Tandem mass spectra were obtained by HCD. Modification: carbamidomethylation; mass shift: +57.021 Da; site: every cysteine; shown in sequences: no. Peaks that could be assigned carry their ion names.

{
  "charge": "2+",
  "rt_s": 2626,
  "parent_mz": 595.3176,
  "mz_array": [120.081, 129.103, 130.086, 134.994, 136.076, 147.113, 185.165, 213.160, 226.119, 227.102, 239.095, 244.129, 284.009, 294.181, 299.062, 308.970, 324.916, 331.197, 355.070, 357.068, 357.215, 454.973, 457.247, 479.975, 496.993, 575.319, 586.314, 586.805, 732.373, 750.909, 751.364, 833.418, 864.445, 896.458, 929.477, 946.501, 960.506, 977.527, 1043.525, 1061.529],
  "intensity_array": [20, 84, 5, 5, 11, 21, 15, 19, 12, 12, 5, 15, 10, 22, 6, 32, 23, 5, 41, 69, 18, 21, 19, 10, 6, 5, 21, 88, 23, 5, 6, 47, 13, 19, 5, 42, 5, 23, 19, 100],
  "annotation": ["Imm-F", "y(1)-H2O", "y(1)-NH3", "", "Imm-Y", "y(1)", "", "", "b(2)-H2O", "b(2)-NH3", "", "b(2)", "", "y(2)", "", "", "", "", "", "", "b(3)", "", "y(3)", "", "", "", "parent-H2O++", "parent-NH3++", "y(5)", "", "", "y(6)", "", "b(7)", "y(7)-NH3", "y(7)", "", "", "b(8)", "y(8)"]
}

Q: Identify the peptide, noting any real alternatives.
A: KDITFQYFK, 99%

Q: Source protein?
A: Calcipressin-1 (RCAN1, P53805), residues 96 to 104.

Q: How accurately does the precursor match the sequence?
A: With a calculated m/z of 595.3162, the error comes to +2.3 ppm.

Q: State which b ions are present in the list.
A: b2, b3, b7 and b8.